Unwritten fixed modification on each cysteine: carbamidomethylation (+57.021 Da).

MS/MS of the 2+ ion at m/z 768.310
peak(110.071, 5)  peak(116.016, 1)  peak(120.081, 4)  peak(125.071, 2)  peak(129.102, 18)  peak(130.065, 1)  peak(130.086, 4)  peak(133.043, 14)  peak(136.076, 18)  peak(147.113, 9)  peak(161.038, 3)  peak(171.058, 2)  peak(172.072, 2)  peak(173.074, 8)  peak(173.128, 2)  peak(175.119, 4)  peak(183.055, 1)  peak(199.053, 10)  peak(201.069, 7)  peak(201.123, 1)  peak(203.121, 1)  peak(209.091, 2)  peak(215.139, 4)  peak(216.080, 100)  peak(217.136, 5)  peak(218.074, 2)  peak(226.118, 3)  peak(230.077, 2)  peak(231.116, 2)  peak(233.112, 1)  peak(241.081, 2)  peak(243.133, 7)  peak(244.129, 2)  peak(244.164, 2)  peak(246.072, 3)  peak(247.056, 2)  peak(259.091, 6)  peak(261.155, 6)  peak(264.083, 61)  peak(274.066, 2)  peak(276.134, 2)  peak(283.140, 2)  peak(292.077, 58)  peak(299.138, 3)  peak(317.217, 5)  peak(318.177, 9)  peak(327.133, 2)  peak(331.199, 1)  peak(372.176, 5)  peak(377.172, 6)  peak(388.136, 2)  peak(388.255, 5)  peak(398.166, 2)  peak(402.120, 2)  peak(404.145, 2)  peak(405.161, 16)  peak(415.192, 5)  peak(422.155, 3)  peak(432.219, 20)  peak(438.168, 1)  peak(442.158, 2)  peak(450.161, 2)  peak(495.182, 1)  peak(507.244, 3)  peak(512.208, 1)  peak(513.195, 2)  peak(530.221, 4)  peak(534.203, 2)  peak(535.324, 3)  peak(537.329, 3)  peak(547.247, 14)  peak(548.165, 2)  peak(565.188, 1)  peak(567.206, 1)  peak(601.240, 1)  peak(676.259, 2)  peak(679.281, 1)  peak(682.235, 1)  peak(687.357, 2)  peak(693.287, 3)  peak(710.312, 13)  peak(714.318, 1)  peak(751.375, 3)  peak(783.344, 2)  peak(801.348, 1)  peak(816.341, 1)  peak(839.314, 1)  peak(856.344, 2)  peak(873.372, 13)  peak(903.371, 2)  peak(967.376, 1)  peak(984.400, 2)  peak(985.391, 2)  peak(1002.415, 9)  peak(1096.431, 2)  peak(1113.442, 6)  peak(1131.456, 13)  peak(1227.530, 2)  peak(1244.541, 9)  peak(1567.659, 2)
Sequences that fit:
* CMIEEYYDNGNK (prob. 99%)
PTMs: only the fixed ones
Explained intensity: 61%
Precursor neutral mass: 1534.605 Da
Order not fixed by the main ion series: C1-M2
Peaks accounted for:
129.102,y1-H2O
130.086,y1-NH3
133.043,a1
136.076,Imm-Y
147.113,y1
172.072,internal NG
215.139,internal IE-CO
230.077,internal DN
241.081,internal EE-H2O
243.133,internal IE
244.129,y2-NH3
259.091,internal EE
261.155,y2
264.083,a2
274.066,b2-H2O
292.077,b2
299.138,internal YY-CO
318.177,y3
327.133,internal YY
372.176,internal IEE
404.145,internal EEY-H2O
405.161,b3
415.192,y4-NH3
422.155,internal EEY
432.219,y4
442.158,internal YYD
450.161,internal YDNG
530.221,y5-NH3
534.203,b4
547.247,y5
693.287,y6-NH3
710.312,y6
856.344,y7-NH3
873.372,y7
984.400,y8-H2O
985.391,y8-NH3
1002.415,y8
1113.442,y9-H2O
1131.456,y9
1244.541,y10

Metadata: Species in the dataset: Spodoptera frugiperda and Trichoplusia ni. Recorded for this sample: strain: Sf21; material: cells; extract: tryptic peptides, high pH reversed-phase prefractionated; method: MaxQuant Andromeda peak list, HCD FTMS. Proteins were cut into peptides with trypsin. The peak lists were processed by MaxQuant, which moves fragments of known charge to their 1+ m/z.